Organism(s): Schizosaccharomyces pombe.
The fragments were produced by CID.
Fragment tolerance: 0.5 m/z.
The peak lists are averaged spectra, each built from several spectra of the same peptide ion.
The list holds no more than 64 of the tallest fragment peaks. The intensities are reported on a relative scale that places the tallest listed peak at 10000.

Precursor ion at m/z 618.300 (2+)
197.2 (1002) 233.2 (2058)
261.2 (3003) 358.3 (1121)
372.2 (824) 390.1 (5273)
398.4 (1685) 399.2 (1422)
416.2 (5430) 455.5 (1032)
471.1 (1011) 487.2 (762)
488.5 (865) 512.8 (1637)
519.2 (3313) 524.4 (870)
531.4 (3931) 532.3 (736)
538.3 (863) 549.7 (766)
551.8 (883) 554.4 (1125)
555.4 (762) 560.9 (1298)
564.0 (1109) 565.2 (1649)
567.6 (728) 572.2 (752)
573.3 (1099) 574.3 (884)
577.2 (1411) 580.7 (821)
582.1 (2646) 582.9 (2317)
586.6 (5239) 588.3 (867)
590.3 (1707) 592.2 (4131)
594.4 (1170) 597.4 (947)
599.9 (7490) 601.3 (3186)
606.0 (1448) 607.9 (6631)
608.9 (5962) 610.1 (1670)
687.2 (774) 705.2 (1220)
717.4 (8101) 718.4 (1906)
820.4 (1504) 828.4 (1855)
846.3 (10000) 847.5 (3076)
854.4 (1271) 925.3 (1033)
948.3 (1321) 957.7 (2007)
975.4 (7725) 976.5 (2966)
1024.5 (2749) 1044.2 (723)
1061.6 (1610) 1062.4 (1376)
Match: M[Oxidation]LEEVSDQLR
P(correct): 95%
Molecular formula: C50H86N14O20S | Calculated mass: 1234.5864 Da | Matched intensity: 44% | Protein: Nucleoporin nup211 (nup211, O74424) | Residues the ladder does not order: M1-L2, V5-S6, L9-R10
Labelled peaks: 416.2 y3, 531.4 y4, 717.4 y6, 846.3 y7, 975.4 y8, 488.5 y8^2, 261.2 b2, 390.1 b3, 519.2 b4, 705.2 b6, 820.4 b7, 948.3 b8, 828.4 y7-18, 372.2 b3-18, 687.2 b6-18, 233.2 a2, 590.3 a5, 532.3 y4 M+1, 718.4 y6 M+1, 976.5 y8 M+1